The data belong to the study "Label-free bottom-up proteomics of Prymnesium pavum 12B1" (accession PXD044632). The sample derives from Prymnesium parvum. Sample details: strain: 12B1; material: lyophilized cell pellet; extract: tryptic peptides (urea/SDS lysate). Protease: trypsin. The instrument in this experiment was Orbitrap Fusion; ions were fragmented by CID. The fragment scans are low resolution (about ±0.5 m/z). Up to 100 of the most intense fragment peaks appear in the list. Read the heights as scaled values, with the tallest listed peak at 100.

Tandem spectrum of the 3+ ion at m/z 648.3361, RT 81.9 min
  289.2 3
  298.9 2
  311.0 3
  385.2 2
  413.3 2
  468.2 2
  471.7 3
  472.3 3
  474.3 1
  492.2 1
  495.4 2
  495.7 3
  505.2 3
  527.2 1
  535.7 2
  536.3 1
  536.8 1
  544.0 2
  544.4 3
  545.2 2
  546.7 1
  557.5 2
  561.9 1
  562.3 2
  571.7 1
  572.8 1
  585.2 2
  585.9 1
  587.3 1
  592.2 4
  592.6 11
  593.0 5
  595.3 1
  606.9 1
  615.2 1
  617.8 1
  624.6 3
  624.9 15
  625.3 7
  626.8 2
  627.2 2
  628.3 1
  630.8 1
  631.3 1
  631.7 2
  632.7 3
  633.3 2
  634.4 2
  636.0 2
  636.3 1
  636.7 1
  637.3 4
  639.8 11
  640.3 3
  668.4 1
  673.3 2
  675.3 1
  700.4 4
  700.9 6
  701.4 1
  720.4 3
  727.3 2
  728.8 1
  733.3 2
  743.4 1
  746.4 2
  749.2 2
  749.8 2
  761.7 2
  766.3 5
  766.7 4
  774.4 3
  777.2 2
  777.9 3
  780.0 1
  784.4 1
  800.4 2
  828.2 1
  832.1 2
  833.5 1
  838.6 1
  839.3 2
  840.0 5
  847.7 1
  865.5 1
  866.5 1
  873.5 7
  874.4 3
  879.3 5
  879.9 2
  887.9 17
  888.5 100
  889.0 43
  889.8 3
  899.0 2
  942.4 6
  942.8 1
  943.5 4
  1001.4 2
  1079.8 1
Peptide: APPFMETVKPLVQSENR [0.99]
Modifications: none | Monoisotopic mass: 1941.9982 Da | Matched intensity: 20% | Backbone bonds with an ion: 9 of 16 | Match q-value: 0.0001 | Protein: Eukaryotic translation initiation factor 4 gamma 2 (AB1Y20_001368, A0AB34K842) | Residues: 601-617 | Organism: Prymnesium parvum | Neutral mass: 1941.986 Da
Ions assigned:
  289.2 y2
  471.7 y8 2+
  505.2 y4
  535.7 y9 2+
  544.4 b5
  592.6 y15 3+
  624.9 y16 3+
  636.0 y11 2+
  700.4 y12 2+
  774.4 b7
  873.5 b8
  874.4 b8 M+1
  887.9 y15 2+
  942.4 y8
  1001.4 b9